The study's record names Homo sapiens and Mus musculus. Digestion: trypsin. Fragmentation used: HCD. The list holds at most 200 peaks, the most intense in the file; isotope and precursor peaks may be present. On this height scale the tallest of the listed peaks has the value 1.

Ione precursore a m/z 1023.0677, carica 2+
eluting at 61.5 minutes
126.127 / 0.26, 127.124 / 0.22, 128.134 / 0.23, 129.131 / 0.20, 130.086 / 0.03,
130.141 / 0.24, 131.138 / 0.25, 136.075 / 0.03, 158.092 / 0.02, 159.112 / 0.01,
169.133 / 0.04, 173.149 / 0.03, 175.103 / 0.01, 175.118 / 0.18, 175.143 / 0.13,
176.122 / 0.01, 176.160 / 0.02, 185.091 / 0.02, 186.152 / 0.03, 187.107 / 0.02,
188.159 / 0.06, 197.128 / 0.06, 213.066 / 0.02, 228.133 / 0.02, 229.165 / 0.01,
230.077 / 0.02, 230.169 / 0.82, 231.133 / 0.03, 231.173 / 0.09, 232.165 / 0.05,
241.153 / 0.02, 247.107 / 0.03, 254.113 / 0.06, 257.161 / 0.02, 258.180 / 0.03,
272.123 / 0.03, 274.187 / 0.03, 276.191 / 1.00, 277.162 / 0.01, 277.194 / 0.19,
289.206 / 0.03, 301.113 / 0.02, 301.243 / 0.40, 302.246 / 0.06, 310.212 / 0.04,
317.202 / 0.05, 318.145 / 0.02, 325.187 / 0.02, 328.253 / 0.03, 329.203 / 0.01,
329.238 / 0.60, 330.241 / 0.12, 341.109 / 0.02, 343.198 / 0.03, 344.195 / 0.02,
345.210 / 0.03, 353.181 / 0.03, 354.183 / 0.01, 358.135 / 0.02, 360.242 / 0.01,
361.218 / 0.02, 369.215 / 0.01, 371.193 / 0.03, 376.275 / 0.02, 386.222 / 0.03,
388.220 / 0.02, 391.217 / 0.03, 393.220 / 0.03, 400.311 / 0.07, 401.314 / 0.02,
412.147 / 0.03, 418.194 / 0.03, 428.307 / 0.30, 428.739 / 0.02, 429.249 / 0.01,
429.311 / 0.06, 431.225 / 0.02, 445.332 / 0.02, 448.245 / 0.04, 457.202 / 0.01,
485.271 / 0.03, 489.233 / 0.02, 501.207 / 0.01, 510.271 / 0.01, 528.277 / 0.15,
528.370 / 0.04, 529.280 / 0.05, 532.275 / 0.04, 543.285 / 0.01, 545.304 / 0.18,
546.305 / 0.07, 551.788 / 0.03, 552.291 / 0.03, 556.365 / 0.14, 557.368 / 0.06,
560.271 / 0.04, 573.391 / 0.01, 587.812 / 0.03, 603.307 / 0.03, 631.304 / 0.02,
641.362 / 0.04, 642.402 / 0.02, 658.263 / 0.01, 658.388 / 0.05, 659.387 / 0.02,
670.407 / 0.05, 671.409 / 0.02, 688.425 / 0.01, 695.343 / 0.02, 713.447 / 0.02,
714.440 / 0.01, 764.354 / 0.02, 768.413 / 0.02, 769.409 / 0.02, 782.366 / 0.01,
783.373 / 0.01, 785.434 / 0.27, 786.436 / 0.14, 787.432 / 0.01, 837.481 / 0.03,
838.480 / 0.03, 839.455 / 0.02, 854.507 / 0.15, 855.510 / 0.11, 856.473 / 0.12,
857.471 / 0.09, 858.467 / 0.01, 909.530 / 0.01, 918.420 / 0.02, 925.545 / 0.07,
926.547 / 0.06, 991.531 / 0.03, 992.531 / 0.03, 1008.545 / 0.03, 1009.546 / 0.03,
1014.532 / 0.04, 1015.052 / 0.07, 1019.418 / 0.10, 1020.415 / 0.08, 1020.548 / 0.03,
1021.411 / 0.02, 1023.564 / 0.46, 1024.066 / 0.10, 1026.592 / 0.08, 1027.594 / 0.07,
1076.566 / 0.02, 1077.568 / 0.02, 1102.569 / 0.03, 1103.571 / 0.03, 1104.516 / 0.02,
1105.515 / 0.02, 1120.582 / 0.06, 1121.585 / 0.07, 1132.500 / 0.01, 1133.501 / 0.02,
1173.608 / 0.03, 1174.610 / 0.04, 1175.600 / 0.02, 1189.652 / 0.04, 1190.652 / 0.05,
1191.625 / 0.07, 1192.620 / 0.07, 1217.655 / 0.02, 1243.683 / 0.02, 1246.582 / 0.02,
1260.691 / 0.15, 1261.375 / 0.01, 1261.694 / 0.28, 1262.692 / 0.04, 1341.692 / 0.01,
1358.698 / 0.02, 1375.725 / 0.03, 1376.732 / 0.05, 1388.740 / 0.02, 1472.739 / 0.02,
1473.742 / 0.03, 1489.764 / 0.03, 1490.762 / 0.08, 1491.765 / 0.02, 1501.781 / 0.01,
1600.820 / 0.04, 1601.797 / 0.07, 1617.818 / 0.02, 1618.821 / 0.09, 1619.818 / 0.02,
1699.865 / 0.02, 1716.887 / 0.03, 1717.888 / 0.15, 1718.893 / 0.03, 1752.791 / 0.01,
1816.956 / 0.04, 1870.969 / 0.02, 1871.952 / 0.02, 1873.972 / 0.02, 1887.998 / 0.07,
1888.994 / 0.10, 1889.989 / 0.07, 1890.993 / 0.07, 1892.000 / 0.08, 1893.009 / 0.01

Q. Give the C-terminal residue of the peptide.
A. It is arginine (R).

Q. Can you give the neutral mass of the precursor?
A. The expression (m/z − 1.00728) × 2 evaluates to 2044.121 Da.

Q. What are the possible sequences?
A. [TMT6plex]-VVQNDAYTAPVLPSSVR, near certain

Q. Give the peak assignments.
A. 230.17 = tag ion, 329.24 = b1, 301.24 = a1, 428.31 = b2, 785.43 = b5, 126.13 = reporter ion, 131.14 = reporter ion, 130.14 = reporter ion, 128.13 = reporter ion, 127.12 = reporter ion, 129.13 = reporter ion, 545.30 = y5, 175.12 = y1, 528.28 = y5-NH3, 854.51 = y8, 1260.69 = y12, 556.37 = b3, 786.44 = b5+i, 856.47 = b6, 330.24 = b1+i, 855.51 = y8+i, 857.47 = b6+i, 231.17 = tag ion+i, 1026.59 = y10, 1191.63 = b9, 546.31 = y5+i, 400.31 = a2, 1192.62 = b9+i, 1121.59 = b8+i, 925.55 = y9, 1027.59 = y10+i, 926.55 = y9+i, 1120.58 = b8, 429.31 = b2+i, 302.25 = a1+i, 197.13 = internal PV, 254.11 = internal PSS-H2O, 557.37 = b3+i, 658.39 = y6, 529.28 = y5-NH3+i, 1190.65 = y11+i, 670.41 = b4, 1189.65 = y11, 169.13 = internal PV-CO, 1174.61 = b9-H2O+i, 310.21 = internal PVL, 528.37 = a3, 641.36 = y6-NH3, 1489.76 = y14, 1103.57 = b8-H2O+i, 136.08 = Imm-Y, 1173.61 = b9-H2O, 1716.89 = y16, 274.19 = y2, 838.48 = y8-NH3+i, 272.12 = internal PSS, 1473.74 = y14-NH3+i, 371.19 = internal PSSV, 837.48 = y8-NH3, 1375.73 = y13, 1102.57 = b8-H2O, 431.23 = y4-NH3, 361.22 = y3, 768.41 = b5-NH3, 158.09 = y1-NH3, 1617.82 = y15, 1472.74 = y14-NH3, 671.41 = b4+i, 187.11 = internal SV, 358.14 = internal QND, 257.16 = y2-NH3, 344.20 = y3-NH3, 659.39 = y6+i, 301.11 = internal NDA, 230.08 = internal ND, 1699.87 = y16-NH3, 185.09 = internal PS, 1358.70 = y13-NH3, 228.13 = internal VQ, 769.41 = b5-NH3+i, 401.31 = a2+i, 787.43 = b5+2i, 176.12 = y1+i, 858.47 = b6+2i, 369.22 = internal TAPV, 457.20 = internal VQND, 159.11 = internal SV-CO

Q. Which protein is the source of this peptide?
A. Polymerase delta-interacting protein 3 (Poldip3, Q8BG81, Mus musculus), residues 230 to 246.